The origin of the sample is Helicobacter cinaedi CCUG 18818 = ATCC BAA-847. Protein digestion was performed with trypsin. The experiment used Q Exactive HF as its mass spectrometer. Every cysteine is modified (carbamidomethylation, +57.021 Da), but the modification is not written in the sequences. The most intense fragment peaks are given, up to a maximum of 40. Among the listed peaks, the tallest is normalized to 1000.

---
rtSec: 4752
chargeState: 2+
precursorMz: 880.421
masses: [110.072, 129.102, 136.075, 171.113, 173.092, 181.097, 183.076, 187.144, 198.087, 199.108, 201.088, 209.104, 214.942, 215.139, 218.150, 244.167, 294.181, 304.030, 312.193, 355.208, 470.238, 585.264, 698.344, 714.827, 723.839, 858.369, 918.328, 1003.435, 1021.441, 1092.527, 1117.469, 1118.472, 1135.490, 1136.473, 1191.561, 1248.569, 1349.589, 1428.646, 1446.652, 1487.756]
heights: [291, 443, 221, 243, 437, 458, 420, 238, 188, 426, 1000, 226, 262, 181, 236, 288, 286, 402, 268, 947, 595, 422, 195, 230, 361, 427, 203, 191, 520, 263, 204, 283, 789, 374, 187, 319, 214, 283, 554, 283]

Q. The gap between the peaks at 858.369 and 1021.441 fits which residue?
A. With a residue mass of 163.063, tyrosine (Y) matches the gap of 163.072.

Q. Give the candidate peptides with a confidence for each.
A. EALPTINYCIDN[Deamidated]HAK, 0.99

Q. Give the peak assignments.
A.
201.09  b2
355.21  y3
1135.49  y9
470.24  y4
1446.65  y12
1021.44  y8
181.10  int(PT-H2O)
129.10  y1-H2O
173.09  a2
858.37  y7
199.11  int(PT)
585.26  y5
183.08  b2-H2O
723.84  y12(2+)
1248.57  y10
110.07  H immonium
294.18  int(LPT-H2O)
1118.47  y9-NH3
1428.65  y12-H2O
312.19  int(LPT)
171.11  int(PT-CO)
187.14  int(TI-CO)
218.15  y2
714.83  y12-H2O(2+)
209.10  int(HA)
136.08  Y immonium
1117.47  y9-H2O
698.34  y6
1003.44  y8-H2O
215.14  int(TI)

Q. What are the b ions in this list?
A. b2.

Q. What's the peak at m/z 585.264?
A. The peak at m/z 585.264 is the ion y5, which here means the last 5 residues (DNHAK), charge 1+.